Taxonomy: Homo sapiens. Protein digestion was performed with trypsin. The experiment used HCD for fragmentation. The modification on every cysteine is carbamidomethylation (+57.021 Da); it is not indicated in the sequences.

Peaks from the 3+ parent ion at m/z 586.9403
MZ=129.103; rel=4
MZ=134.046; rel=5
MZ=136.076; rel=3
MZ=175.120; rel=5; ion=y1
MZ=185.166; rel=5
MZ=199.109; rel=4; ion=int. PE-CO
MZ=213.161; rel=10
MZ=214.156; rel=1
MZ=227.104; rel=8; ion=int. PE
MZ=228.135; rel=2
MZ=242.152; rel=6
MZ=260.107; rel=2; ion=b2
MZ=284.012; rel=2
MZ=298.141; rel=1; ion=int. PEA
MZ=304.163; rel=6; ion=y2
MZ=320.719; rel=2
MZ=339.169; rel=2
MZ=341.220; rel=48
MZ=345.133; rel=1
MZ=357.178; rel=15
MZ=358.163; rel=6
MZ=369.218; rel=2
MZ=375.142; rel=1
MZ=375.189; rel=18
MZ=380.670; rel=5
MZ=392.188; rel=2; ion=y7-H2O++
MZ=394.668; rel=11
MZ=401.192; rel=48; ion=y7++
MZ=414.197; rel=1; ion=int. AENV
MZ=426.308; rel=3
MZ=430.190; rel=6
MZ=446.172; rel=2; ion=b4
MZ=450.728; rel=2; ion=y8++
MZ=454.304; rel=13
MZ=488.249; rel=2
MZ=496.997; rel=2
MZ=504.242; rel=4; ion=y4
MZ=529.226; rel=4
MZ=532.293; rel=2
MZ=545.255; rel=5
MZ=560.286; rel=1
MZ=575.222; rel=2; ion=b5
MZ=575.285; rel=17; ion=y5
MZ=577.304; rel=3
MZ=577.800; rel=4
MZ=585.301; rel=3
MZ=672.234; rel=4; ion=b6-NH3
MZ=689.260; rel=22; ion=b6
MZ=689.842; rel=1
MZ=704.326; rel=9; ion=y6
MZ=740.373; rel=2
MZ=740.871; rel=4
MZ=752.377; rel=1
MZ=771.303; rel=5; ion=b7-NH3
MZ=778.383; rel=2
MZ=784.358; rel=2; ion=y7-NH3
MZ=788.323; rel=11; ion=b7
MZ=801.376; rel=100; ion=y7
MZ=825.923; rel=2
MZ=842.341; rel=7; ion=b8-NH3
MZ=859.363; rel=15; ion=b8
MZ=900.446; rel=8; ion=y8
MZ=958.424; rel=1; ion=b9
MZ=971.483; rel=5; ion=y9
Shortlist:
* MQDAENVAVPEAAEER, 99%
PTMs: none; Molecular formula: C71H115N21O29S; Mass error: +5.7 ppm; Organism: Homo sapiens; Order taken from the database: M1-Q2, D3-A4, A13-E14